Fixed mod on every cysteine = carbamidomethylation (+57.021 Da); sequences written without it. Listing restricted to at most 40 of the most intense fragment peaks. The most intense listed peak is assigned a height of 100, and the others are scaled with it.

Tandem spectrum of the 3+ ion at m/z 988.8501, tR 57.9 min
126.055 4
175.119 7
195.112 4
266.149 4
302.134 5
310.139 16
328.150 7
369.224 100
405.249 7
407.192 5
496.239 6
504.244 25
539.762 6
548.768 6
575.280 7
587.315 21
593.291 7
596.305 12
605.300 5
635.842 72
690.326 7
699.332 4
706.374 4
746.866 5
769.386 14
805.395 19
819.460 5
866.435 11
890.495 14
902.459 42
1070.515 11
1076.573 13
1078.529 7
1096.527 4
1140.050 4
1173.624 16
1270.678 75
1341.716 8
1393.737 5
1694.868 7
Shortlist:
1. AETPPPPDPPAPETLLAPPPLPSTPDPPR 0.90
Chemical formula: C136H210N32O42
Calculated monoisotopic mass: 2963.5280 Da
Precursor mass error: +0.1 ppm
Intensity explained: 74%
Bonds covered: 12 of 28
Neutral mass: 2963.528 Da
Order taken from the database: A1-T3, P7-A11, P12-L16, P20-L21, S23-D26
Peak annotations:
175.119  y1
195.112  internal PP
266.149  internal PPA
302.134  b3
310.139  internal PPD
328.150  internal ETP
369.224  y3
405.249  internal PPPL
407.192  internal PPPD
496.239  b5
504.244  internal PPPPD
575.280  b6-18
587.315  y11^2
593.291  b6
635.842  y12^2
769.386  y7
866.435  y8
1070.515  b11
1076.573  y10
1173.624  y11
1270.678  y12
1341.716  y13
1694.868  b17

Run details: Biological source: Homo sapiens. Peptides were fragmented with HCD.